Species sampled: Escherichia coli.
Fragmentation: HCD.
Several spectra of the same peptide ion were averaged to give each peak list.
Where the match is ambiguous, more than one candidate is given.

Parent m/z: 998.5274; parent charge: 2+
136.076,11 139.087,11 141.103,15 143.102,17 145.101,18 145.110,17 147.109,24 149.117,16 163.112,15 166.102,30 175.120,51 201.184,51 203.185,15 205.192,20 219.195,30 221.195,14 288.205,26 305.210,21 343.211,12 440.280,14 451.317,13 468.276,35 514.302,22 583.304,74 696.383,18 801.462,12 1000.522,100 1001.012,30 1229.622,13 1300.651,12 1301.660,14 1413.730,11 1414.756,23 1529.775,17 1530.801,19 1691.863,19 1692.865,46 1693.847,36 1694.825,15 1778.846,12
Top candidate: [iTRAQ8plex]-YDLATLC[Carbamidomethyl]QVNPELR (very strong, 99%)
PTMs: an iTRAQ 8-plex tag on the N-terminus and carbamidomethylation on C7 | Bond coverage: 7 of 13 | Source protein: Ribosomal RNA large subunit methyltransferase F (rlmF, P75782)
Fragment annotation: y1 = 175.12 | y2 = 288.21 | y4 = 514.30 | y10 = 1229.62 | y11 = 1300.65 | y12 = 1413.73 | b1 = 468.28 | b2 = 583.30 | b3 = 696.38 | b12-17 = 1691.86 | a1 = 440.28 | Imm-Y = 136.08 | whole tag = 305.21 | y11 M+1 = 1301.66